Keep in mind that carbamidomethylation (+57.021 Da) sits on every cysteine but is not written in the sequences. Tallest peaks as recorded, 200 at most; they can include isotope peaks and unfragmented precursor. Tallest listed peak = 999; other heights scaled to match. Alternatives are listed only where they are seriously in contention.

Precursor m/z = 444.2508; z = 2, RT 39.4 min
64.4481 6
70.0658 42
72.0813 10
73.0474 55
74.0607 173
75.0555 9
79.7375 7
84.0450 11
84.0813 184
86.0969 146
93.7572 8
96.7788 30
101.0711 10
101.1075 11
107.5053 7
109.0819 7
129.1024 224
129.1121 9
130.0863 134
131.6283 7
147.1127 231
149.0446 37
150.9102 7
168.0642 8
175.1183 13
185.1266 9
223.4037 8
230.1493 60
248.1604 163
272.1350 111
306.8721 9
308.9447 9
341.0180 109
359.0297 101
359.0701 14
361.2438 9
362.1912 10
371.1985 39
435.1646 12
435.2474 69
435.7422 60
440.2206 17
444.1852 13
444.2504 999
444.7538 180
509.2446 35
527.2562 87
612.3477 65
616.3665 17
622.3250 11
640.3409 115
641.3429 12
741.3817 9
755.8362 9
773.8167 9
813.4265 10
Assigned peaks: y(1) +K at 147.1127, y(2) +T at 248.1604, y(3) +L at 361.2438, y(6) +PAS at 616.3665, b(2) +RD at 272.1350, b(4) +PA at 440.2206, b(5) +S at 527.2562, b(6) +L at 640.3409, b(7) +T at 741.3817, b(7)++ at 371.1985, y(1)-H2O at 129.1024, y(1)-NH3 at 130.0863, y(2)-H2O at 230.1493, b(5)-H2O at 509.2446, b(6)-H2O at 622.3250, b(7)-H2O++ at 362.1912, a(1) at 129.1121, a(6) at 612.3477, p-H2O++ at 435.2474, p-NH3++ at 435.7422, p++ at 444.2504, imm. P at 70.0658, imm. T at 74.0607, imm. K-NH3 at 84.0813, imm. L/I at 86.0969, imm. K at 101.1075, p++ 13C at 444.7538, b(6) 13C at 641.3429
Call: RDPASLTK (confidence 99%)
PTMs: none
Matched intensity: 86%
Cleavages seen: 5 of 7
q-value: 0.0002
Source protein: D-alanyl-D-alanine carboxypeptidase DacA (dacA, P0AEB4)
Residues: 69-76
Protein's organism: Escherichia coli
Neutral mass: 886.487 Da

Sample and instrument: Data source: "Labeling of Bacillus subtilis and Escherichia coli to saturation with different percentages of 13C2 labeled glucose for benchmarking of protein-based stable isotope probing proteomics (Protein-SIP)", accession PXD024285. The study's record names Escherichia coli and Bacillus subtilis subsp. subtilis 6051-HGW. Cleaved with trypsin. Setup: Q Exactive Plus, HCD.